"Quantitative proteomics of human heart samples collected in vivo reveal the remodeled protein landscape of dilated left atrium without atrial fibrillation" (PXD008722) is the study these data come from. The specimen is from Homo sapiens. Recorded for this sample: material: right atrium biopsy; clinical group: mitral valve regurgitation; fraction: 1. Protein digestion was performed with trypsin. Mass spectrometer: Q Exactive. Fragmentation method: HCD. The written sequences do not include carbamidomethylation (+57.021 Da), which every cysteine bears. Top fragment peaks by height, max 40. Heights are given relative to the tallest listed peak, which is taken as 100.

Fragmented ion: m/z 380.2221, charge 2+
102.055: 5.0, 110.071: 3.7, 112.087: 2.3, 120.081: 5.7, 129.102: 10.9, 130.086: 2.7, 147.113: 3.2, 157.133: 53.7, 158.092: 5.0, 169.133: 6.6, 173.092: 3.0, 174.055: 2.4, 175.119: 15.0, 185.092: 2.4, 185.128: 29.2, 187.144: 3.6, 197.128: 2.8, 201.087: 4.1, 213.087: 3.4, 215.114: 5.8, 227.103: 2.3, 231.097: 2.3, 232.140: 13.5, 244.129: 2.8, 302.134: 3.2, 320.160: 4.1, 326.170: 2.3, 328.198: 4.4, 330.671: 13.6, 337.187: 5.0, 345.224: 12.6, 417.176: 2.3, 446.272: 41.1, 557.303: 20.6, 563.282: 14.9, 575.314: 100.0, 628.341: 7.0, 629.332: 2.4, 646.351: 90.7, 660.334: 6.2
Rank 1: LAETLGR
Estimated probability: 99%
Competing matches: none found
PTMs: none
Molecular formula: C32H58N10O11
Calculated mass: 758.4287 Da
Bond coverage: 6 of 6
Species: Homo sapiens
Neutral mass: 758.430 Da
Residues the ladder does not order: none
Peaks accounted for:
102.055: 5.0 imm. E, 110.071: 3.7 unassigned, 112.087: 2.3 imm. R-NH3, 120.081: 5.7 unassigned, 129.102: 10.9 unassigned, 130.086: 2.7 unassigned, 147.113: 3.2 unassigned, 157.133: 53.7 a2, 158.092: 5.0 y1-NH3, 169.133: 6.6 unassigned, 173.092: 3.0 int. AE-CO, 174.055: 2.4 unassigned, 175.119: 15.0 y1, 185.092: 2.4 unassigned, 185.128: 29.2 b2, 187.144: 3.6 unassigned, 197.128: 2.8 unassigned, 201.087: 4.1 int. AE, 213.087: 3.4 int. ET-H2O, 215.114: 5.8 y2-NH3, 227.103: 2.3 unassigned, 231.097: 2.3 int. ET, 232.140: 13.5 y2, 244.129: 2.8 unassigned, 302.134: 3.2 int. AET, 320.160: 4.1 unassigned, 326.170: 2.3 unassigned, 328.198: 4.4 y3-NH3, 330.671: 13.6 unassigned, 337.187: 5.0 unassigned, 345.224: 12.6 y3, 417.176: 2.3 unassigned, 446.272: 41.1 y4, 557.303: 20.6 y5-H2O, 563.282: 14.9 unassigned, 575.314: 100.0 y5, 628.341: 7.0 y6-H2O, 629.332: 2.4 y6-NH3, 646.351: 90.7 y6, 660.334: 6.2 unassigned